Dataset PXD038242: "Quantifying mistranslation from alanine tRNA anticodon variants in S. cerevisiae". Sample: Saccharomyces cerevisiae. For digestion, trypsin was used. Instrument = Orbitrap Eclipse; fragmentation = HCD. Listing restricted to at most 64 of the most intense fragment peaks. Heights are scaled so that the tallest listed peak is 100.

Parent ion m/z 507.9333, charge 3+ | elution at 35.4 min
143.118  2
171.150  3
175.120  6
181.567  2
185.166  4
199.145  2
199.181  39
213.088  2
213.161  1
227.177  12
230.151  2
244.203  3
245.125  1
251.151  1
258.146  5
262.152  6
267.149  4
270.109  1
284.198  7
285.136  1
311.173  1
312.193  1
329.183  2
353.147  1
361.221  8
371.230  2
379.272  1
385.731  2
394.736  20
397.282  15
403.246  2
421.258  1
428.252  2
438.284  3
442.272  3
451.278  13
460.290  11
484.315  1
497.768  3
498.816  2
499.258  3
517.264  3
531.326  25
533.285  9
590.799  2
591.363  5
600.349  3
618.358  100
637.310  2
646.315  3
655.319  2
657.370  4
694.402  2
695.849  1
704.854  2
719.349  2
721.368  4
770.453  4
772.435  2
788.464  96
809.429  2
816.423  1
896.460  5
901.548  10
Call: HLK[Acetyl]K[Acetyl]PDGEPFNR
Estimated confidence: outside chance, 35%
Competing matches: none found
Peak labels:
143.118  K(ac) immonium
175.120  y1
251.151  b2
267.149  y4^2+
403.246  b3-H2O
421.258  b3
533.285  y4
591.363  b4
719.349  y6